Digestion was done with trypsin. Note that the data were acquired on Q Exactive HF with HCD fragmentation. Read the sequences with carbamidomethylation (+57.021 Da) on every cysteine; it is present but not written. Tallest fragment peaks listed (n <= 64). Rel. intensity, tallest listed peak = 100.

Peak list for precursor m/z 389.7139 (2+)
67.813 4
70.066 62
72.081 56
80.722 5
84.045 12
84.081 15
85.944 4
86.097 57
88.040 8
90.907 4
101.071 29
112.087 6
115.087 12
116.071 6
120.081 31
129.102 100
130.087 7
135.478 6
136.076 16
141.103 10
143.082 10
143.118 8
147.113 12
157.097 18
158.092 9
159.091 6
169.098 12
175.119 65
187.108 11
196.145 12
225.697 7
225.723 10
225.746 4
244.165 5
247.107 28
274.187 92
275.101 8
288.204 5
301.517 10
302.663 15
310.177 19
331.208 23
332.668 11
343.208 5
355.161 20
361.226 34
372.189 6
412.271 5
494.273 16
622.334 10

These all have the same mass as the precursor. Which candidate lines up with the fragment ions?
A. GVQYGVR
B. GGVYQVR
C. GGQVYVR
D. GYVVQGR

A, that is, GVQYGVR.

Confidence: 99%
Annotation: immonium V (72.081) | immonium Q-NH3 (84.045) | immonium Q (101.071) | immonium R-NH3 (112.087) | a2 (129.102) | immonium Y (136.076) | b2 (157.097) | y1-NH3 (158.092) | y1 (175.119) | y2 (274.187) | y3 (331.208) | y4 (494.273) | y5 (622.334)